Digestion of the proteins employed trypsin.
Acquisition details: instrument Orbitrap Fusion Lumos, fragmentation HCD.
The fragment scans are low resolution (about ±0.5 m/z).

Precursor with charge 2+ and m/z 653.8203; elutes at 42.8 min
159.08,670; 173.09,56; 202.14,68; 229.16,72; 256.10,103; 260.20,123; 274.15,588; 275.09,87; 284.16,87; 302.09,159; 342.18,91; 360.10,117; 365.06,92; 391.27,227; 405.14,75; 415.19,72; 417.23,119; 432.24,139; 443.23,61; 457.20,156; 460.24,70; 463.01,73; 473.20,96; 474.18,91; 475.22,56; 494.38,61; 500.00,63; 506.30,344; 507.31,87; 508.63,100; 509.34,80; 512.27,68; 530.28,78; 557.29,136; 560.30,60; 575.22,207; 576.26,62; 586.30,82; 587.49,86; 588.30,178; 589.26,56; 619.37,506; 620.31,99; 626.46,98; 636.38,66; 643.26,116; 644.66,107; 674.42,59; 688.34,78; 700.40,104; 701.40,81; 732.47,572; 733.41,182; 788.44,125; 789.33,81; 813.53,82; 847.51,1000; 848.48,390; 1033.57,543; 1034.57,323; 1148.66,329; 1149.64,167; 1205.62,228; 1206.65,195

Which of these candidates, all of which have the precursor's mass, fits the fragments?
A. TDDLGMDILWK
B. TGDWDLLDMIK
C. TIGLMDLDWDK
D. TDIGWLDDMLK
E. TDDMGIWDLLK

The answer is B.

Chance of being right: 99%
Fragment ions: {"b3-18": 256.10, "y2": 260.20, "b3": 274.15, "y3": 391.27, "a4": 432.24, "b4-17": 443.23, "b4": 460.24, "y4": 506.30, "y4 isotope": 507.31, "b5-18": 557.29, "b5": 575.22, "b5 isotope": 576.26, "y5": 619.37, "y5 isotope": 620.31, "precursor-18^2+": 644.66, "b6": 688.34, "y6": 732.47, "y6 isotope": 733.41, "y7": 847.51, "y7 isotope": 848.48, "y8": 1033.57, "y8 isotope": 1034.57, "y9": 1148.66, "y9 isotope": 1149.64, "y10": 1205.62, "y10 isotope": 1206.65}